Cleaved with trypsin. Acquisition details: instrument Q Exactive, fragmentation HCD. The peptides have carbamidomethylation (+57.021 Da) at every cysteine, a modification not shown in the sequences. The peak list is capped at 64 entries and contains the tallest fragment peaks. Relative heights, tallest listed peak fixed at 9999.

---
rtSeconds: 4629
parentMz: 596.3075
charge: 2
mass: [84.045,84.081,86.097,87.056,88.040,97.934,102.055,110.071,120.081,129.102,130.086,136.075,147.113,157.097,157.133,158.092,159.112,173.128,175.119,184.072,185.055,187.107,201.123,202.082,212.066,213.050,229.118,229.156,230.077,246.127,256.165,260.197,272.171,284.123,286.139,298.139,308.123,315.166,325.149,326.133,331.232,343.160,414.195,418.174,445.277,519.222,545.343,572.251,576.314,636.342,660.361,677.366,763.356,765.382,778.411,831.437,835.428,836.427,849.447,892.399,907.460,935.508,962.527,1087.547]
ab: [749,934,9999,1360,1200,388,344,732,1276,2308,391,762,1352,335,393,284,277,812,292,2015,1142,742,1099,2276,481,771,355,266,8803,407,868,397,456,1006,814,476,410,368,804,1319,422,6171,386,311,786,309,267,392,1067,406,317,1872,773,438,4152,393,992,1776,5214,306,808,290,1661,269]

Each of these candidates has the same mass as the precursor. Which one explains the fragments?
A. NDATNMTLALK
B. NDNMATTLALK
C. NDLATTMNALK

Candidate C.

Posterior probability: 99%
Identified fragments: 147.113: y(1) | 260.197: y(2) | 331.232: y(3) | 445.277: y(4) | 576.314: y(5) | 677.366: y(6) | 778.411: y(7) | 849.447: y(8) | 962.527: y(9) | 230.077: b(2) | 343.160: b(3) | 414.195: b(4) | 129.102: y(1)-H2O | 130.086: y(1)-NH3 | 831.437: y(8)-H2O | 212.066: b(2)-H2O | 213.050: b(2)-NH3 | 325.149: b(3)-H2O | 326.133: b(3)-NH3 | 87.056: a(1) | 202.082: a(2) | 315.166: a(3) | 201.123: internal DL-CO | 229.118: internal DL | 418.174: internal TMNA | 84.081: Imm-K-NH3 | 86.097: Imm-L/I | 88.040: Imm-D